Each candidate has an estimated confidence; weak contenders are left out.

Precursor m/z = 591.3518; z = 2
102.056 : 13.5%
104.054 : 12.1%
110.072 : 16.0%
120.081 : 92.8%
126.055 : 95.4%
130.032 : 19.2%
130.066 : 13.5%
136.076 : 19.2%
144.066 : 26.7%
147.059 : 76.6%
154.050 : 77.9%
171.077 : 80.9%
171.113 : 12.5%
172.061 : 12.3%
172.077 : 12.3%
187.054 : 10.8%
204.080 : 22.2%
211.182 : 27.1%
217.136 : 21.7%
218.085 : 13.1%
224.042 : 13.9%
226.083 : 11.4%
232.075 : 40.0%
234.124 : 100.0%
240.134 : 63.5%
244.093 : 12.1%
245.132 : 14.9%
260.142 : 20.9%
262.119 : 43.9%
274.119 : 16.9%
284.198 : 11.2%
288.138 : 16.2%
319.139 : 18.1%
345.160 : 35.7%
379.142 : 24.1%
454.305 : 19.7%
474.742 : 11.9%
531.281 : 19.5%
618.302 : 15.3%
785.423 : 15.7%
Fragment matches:
y4 454.31
y7 785.42
imm(E) 102.06
b2 171.11
imm(M) 104.05
b3 284.20
Proposed peptides:
  VALLAMEPPIK, probability 50%

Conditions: The sample was sourced from Bacillus subtilis subsp. subtilis str. 168. Experimental condition: strain: 168. Protease: trypsin. The instrument used was Q Exactive.